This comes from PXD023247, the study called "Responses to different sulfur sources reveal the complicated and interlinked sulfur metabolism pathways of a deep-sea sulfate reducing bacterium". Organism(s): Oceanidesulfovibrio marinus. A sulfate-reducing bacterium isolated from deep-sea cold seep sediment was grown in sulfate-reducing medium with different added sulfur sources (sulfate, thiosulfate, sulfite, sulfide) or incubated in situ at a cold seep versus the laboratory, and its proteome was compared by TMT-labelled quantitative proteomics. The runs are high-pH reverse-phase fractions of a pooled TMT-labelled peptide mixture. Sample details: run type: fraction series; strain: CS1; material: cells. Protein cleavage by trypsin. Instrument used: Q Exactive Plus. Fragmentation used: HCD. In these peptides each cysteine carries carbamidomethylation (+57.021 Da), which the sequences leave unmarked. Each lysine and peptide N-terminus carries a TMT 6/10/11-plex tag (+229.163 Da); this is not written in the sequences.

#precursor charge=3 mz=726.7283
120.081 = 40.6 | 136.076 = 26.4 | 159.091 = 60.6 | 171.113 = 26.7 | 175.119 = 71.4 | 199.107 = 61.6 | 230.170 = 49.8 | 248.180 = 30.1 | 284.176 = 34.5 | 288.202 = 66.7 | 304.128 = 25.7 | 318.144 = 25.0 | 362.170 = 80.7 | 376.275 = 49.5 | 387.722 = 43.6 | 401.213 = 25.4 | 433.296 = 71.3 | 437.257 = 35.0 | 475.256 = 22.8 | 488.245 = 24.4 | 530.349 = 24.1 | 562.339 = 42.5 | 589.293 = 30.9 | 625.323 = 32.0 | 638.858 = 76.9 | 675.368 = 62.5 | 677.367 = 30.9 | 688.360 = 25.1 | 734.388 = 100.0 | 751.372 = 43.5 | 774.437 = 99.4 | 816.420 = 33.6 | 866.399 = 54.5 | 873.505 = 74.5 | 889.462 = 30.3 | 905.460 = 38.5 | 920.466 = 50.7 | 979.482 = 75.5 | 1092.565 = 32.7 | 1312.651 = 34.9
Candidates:
#1 MSNIVVLGSQWGDEGK [99%]
Modifications: only the fixed ones | Theoretical neutral mass: 2177.1556 Da | Matched intensity: 37% | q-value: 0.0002 | From protein: Adenylosuccinate synthetase (purA, A0ABX6NJT5) | Protein's organism: Oceanidesulfovibrio marinus
Fragment ions: {"159.091": "immonium W", "230.170": "intact tag", "376.275": "y_1", "433.296": "y_2", "562.339": "y_3", "675.368": "b_4", "677.367": "y_4", "734.388": "y_5", "774.437": "b_5", "873.505": "b_6", "920.466": "y_6"}